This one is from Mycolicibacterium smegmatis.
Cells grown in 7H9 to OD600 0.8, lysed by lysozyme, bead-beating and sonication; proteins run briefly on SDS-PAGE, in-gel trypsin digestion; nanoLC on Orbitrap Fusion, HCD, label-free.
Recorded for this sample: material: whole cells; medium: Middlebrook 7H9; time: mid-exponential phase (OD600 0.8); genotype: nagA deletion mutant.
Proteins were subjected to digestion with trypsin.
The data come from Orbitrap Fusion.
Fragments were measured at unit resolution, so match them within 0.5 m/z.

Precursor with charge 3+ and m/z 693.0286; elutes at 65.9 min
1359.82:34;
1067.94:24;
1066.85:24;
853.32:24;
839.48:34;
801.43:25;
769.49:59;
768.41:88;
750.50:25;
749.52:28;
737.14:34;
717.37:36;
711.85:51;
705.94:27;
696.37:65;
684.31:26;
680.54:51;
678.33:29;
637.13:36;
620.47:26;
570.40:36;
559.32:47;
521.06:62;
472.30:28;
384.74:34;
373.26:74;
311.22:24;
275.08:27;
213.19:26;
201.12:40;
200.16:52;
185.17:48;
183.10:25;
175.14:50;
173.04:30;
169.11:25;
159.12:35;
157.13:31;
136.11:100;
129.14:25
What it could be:
  IAYGTVLSGDQYLHSVPTR (99%)
Formula: C93H145N25O29; Error: -0.0 ppm; Share of listed intensity explained: 42%; Protein: adenosylhomocysteine nucleosidase (mtnN, I7FH72); Order not shown by the fragments: I1-A2, Y3-V6, G9-L13, P17-T18
Fragment annotation: immonium Y = 136.11 | y3+ = 373.26 | y6+ = 696.37 | y12++ = 680.54 | y1+ = 175.14 | b2+ = 185.17 | y5+ = 559.32 | y11++ = 637.13 | y13++ = 737.14 | y12+ = 1359.82 | a2+ or y1-H2O+ = 157.13 | y6-H2O+ = 678.33 | y4+ = 472.30 | b16++ = 853.32